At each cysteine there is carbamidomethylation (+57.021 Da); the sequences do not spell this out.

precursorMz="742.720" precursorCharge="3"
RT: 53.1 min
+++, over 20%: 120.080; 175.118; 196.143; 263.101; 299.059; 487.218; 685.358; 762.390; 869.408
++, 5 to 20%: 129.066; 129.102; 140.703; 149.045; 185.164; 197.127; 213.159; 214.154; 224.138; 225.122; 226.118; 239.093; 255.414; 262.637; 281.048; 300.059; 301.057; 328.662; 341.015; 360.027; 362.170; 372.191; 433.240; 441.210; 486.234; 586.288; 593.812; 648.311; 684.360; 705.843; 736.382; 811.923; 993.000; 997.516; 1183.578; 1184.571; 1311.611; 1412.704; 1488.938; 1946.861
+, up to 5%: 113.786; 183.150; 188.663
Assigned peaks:
175.12,y(1) +R
869.41,y(7)
997.52,y(8) +K
1183.58,y(10) +AD
1311.61,y(11) +Q
705.84,y(12)^2 +V
762.39,y(13)^2 +I
811.92,y(14)^2 +V
224.14,b(2)-18
225.12,b(2)-17
372.19,b(3)-17
486.23,b(4)-18
487.22,b(4)-17
586.29,b(5)-17
684.36,b(6)-18
685.36,b(6)-17
214.15,a(2)
736.38,precursor-18^3
185.16,int. VI-28
213.16,int. VI
263.10,int. FD
362.17,int. FDV
120.08,F immonium
1184.57,y(10) iso1
Putative peptide: QLFDVVIVQADKPSFFTDR as its M+1 isotope 0.90
Modifications: none
Protein match: 5'-nucleotidase domain-containing protein 2 (NT5DC2, Q9H857)
Protein positions: 289-307
Taxon: Homo sapiens
Precursor neutral mass: 2225.138 Da (M+1 peak)
Order not shown by the fragments: Q1-V5, A10-D11, P13-D18

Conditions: The sample material stems from Homo sapiens. Protease for the digest: trypsin. Tandem mass spectra were obtained by HCD.